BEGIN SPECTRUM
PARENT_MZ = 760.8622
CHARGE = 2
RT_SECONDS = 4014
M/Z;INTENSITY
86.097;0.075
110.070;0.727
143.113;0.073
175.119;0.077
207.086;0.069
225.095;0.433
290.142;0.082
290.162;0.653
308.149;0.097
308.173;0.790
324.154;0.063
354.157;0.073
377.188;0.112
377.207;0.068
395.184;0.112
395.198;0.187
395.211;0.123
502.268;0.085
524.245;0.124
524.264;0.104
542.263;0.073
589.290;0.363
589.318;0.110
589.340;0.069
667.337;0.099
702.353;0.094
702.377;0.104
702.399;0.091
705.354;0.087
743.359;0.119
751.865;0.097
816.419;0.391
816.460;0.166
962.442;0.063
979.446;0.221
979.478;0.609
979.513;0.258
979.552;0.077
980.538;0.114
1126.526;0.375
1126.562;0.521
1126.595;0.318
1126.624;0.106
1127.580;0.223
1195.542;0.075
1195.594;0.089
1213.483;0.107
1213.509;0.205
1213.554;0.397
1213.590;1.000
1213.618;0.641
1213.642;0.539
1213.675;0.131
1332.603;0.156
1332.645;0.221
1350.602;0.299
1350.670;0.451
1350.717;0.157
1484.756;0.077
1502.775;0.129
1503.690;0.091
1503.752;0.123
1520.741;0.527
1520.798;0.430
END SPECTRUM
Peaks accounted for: y10 = 1213.590, b3 = 308.173, Imm-H = 110.070, b3-H2O = 290.162, y9 = 1126.562, y11 = 1350.670, int. HS = 225.095, y7 = 816.419, y8 = 979.513, y9 isotope = 1127.580, y11-H2O = 1332.645, b4 = 395.198, b4-H2O = 377.188, y5 = 589.318, b5-H2O = 524.264, y11-NH3²⁺ = 667.337, p-H2O²⁺ = 751.865, y6 = 702.399, y10-H2O = 1195.594, b6 = 705.354, y4 = 502.268, y1 = 175.119, Imm-L/I = 86.097, a2 = 143.113, b5 = 542.263, int. HS-H2O = 207.086, y8-NH3 = 962.442
Putative IDs:
1. GIHSFYNLSQQAR, 0.99
Elemental formula: C67H101N21O20
Monoisotopic mass: 1519.7532 Da
Explained intensity: 49%
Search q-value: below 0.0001
Protein match: Enolase (eno, A0A317GFU2)
Observed mass: 1519.710 Da
Order not shown by the fragments: G1-I2, Q10-A12

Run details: Experimental condition: organism: Lactobacillus reuteri; strain: ATCC 23272; material: cell pellet; time: 60 h growth; medium: MRS broth, anaerobic. Digestion enzyme: trypsin. Acquired on TripleTOF 5600.